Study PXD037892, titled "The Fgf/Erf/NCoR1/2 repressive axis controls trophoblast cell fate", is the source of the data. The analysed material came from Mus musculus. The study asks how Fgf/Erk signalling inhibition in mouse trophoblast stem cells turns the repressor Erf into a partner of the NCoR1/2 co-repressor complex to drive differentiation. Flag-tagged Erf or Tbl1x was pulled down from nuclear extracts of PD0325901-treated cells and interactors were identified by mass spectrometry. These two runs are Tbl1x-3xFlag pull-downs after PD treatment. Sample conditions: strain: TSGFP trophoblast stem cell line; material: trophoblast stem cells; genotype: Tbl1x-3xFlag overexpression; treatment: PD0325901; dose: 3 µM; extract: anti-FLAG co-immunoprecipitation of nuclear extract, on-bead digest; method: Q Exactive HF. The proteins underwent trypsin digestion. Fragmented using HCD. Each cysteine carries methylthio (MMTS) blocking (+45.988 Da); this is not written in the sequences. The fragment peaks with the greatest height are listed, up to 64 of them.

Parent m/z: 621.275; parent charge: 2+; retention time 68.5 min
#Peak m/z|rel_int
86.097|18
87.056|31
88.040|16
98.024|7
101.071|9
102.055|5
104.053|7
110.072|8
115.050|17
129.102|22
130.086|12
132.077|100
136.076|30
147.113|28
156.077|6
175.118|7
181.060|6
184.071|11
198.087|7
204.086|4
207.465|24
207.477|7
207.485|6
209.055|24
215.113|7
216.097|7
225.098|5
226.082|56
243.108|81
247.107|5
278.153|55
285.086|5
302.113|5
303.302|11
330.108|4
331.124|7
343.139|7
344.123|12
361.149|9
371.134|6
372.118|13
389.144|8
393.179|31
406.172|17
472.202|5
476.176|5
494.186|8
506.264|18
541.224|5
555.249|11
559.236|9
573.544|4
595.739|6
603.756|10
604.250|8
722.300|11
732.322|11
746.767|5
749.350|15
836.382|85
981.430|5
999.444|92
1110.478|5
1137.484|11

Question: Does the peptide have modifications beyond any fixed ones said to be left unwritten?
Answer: No, there is none to report.

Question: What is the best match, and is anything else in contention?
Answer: NQYSQDLDMK, 99%

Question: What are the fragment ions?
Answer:
  86.097 imm. L/I
  87.056 a1
  88.040 imm. D
  101.071 imm. Q
  104.053 imm. M
  129.102 y1-18
  130.086 y1-17
  136.076 imm. Y
  147.113 y1
  198.087 SQ-18 internal
  215.113 a2
  216.097 SQ internal
  225.098 b2-18
  226.082 b2-17
  243.108 b2
  278.153 y2
  331.124 SQD internal
  389.144 b3-17
  393.179 y3
  406.172 b3
  472.202 QDLD internal
  476.176 b4-17
  494.186 YSQD internal
  506.264 y4
  555.249 y9-18^2
  732.322 y6-17
  749.350 y6
  836.382 y7
  981.430 y8-18
  999.444 y8
  1110.478 y9-17

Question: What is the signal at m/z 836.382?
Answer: At m/z 836.382: y7, corresponding to the last 7 residues (SQDLDMK), charge 1+.

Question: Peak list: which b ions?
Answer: b2 and b3.

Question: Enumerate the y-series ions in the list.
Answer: y1, y2, y3, y4, y6, y7 and y8.

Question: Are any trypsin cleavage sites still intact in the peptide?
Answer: No, none.